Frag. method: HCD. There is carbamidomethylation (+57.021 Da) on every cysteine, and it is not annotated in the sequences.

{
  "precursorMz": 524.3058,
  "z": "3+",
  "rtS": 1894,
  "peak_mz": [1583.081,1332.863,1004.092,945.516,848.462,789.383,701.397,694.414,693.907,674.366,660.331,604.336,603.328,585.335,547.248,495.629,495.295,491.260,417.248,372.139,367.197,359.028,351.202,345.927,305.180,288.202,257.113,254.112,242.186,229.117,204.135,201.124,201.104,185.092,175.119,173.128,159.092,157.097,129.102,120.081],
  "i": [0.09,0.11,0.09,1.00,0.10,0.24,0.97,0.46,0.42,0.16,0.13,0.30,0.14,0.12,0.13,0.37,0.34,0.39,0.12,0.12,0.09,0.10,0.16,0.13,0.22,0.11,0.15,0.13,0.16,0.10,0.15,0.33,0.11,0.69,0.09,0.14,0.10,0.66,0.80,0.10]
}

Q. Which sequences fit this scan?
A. SPSILKPFPLWTGK
Assignment confidence: secure
Other contenders: none close

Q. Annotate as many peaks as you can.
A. 204.135 is y2, 305.180 is y3, 491.260 is y4, 604.336 is y5, 701.397 is y6, 351.202 is y6++, 848.462 is y7, 945.516 is y8, 693.907 is y12++, 495.295 is y13+++, 185.092 is b2, 129.102 is y1-H2O, 585.335 is y10-NH3++, 254.112 is b3-H2O, 367.197 is b4-H2O, 157.097 is a2, 173.128 is SI-CO internal, 201.124 is SI internal, 242.186 is LK internal, 120.081 is immonium F, 159.092 is immonium W, 495.629 is y13+++ isotope, 694.414 is y12++ isotope